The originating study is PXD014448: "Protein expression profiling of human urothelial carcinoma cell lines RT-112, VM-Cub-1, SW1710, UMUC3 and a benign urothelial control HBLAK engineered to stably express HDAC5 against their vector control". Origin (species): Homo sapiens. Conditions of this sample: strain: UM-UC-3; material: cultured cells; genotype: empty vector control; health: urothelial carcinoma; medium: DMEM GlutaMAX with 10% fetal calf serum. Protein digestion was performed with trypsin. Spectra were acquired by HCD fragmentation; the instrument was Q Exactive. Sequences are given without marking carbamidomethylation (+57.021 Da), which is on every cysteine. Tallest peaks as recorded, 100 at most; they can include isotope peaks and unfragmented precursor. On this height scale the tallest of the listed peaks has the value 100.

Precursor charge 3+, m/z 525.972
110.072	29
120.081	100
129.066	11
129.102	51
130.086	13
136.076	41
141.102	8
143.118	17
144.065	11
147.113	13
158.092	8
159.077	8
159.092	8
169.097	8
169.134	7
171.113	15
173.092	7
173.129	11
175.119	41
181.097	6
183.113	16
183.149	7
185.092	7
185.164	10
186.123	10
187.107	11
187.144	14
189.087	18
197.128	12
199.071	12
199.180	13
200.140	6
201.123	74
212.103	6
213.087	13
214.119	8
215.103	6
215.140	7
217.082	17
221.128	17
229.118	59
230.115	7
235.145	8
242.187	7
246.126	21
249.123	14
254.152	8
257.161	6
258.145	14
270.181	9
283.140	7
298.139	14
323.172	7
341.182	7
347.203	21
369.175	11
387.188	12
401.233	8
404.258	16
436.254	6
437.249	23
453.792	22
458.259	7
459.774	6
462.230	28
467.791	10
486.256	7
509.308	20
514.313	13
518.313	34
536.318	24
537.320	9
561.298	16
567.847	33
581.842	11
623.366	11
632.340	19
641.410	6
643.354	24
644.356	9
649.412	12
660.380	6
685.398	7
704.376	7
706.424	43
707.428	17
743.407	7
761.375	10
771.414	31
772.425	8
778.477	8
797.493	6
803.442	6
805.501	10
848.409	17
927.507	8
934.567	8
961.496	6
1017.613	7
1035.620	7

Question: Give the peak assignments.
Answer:
  175.119 y1
  437.249 y3
  536.318 y4
  649.412 y5
  706.424 y6
  805.501 y7
  401.233 b3
  514.313 b4
  643.354 b5
  771.414 b6
  927.507 b8
  158.092 y1-NH3
  257.161 y2-NH3
  270.181 int. VGL
  120.081 imm(F)
  136.076 imm(Y)
  537.320 y4 isotope
  644.356 b5 isotope
  707.428 y6 isotope
  772.425 b6 isotope

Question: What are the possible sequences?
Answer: RPFIEQVGLVYVR (99%)
Likely interfering peptide: DTVATQLSEAVDATR [z=3] - b2 217.082, y3 347.203, b4 387.188, y4 462.230, y5 561.298, y6 632.340, y7 761.375, y8 848.409, y9 961.496